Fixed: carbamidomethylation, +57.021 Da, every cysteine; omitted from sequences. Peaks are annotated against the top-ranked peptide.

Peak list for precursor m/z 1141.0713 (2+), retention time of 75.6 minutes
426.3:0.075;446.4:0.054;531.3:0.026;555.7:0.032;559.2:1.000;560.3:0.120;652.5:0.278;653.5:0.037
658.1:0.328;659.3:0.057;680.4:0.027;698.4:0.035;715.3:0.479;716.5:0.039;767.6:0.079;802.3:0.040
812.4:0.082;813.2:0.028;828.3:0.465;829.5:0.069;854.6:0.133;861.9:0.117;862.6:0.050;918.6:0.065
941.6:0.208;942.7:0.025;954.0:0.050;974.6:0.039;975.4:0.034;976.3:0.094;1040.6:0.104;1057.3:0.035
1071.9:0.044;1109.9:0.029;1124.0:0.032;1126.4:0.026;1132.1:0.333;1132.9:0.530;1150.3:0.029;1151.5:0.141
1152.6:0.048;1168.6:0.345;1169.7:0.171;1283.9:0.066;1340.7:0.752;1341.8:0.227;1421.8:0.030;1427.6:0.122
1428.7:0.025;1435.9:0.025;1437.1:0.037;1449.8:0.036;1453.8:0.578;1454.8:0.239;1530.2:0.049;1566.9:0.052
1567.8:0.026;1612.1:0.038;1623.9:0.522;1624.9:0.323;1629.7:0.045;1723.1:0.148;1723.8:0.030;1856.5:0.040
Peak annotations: 559.2 b5 | 1340.7 y12 | 1453.8 y13 | 1623.9 y15 | 715.3 b7 | 828.3 b8 | 1168.6 y10 | 1132.1 prec-18(2+) | 658.1 b6 | 1624.9 y15 isotope | 652.5 y6 | 1454.8 y13 isotope | 1341.8 y12 isotope | 941.6 b9 | 1169.7 y10 isotope | 1723.1 y16 | 1151.5 y10-17 | 854.6 y8 | 1427.6 b13 | 560.3 b5 isotope | 861.9 y16(2+) | 1040.6 y9 | 812.4 y15(2+) | 767.6 y7 | 426.3 y4 | 829.5 b8 isotope | 918.6 y17(2+) | 659.3 b6 isotope | 446.4 b4 | 1566.9 y14 | 1152.6 y10-17 isotope | 1629.7 b15 | 716.5 b7 isotope | 653.5 y6 isotope | 1057.3 y19(2+) | 698.4 b7-17 | 1567.8 y14 isotope | 531.3 a5 | 1428.7 b13 isotope | 1435.9 y13-18 | 942.7 b9 isotope
Match: [-17.0265]-QGYNIVGIIGDQWSDLLGGHR - 99%
PTMs: cyclisation to pyroglutamate on the N-terminus | Monoisotopic mass: 2280.1287 Da | Precursor error: -0.3 ppm | Cleavages seen: 13 of 20 | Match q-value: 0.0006 | Observed mass: 2280.128 Da

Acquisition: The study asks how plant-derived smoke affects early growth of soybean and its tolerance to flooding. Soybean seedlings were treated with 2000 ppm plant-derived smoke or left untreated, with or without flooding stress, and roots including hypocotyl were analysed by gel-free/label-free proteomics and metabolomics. Conditions of this sample: organism: Glycine max. Digestion protease: trypsin. Instrument | LTQ Orbitrap. Fragment m/z values are accurate only to about 0.5.